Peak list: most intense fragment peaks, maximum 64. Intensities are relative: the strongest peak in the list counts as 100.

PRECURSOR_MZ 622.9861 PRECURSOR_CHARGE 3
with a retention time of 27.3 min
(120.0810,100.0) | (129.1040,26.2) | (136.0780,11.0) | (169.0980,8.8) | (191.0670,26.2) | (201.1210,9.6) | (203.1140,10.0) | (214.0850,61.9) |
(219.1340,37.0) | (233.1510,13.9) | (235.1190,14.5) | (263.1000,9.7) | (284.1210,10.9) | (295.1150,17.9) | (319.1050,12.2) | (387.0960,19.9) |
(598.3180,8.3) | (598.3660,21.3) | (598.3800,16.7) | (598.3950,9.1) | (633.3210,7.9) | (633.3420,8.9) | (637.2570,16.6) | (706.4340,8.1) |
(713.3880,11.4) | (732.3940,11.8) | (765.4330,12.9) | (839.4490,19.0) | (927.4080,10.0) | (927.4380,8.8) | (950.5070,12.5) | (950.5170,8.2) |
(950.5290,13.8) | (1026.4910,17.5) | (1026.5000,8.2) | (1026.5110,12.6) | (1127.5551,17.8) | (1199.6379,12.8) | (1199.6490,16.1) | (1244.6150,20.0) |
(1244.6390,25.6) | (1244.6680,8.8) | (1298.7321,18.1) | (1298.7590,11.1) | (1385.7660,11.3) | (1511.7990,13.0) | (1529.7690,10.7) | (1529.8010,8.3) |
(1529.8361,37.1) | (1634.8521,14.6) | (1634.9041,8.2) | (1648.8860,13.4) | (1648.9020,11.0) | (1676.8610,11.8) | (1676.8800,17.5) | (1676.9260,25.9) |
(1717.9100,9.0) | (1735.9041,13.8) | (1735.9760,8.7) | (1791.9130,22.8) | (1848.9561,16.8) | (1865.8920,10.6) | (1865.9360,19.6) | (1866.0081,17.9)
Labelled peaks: y2 +DG = 191.0670 | b2 +AP = 169.0980 | b3 +D = 284.1210 | b12 = 1199.6490 | b13 +V = 1298.7321 | b14 +S = 1385.7660 | b16 +SG = 1529.8010 | b17 +F = 1676.8800 | b18 +D = 1791.9130 | b16-H2O = 1511.7990 | a17 = 1648.8860 | F immonium = 120.0810
Suggested sequence: APDFSKLARAAAVSSGFDG - good, 90%
Modifications: none | Calculated monoisotopic mass: 1865.9272 Da | Mass error: +5.0 ppm | Cleavages seen: 8 of 18 | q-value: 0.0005 | Species: Homo sapiens | Neutral mass: 1865.936 Da

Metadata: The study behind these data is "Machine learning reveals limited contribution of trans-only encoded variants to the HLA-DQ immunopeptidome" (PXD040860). The sample under study is from Homo sapiens. Sample details: run type: fraction series; strain: IHW09090; material: HLA-homozygous B lymphoblastoid cells; medium: RPMI with 15% fetal bovine serum and sodium pyruvate; extract: HLA-DQ-bound peptides (SPVL3 antibody affinity eluate); fraction: RP-HPLC fraction 24. The peptides went into the measurement without being digested by a protease. For these measurements the instrument was TripleTOF 5600.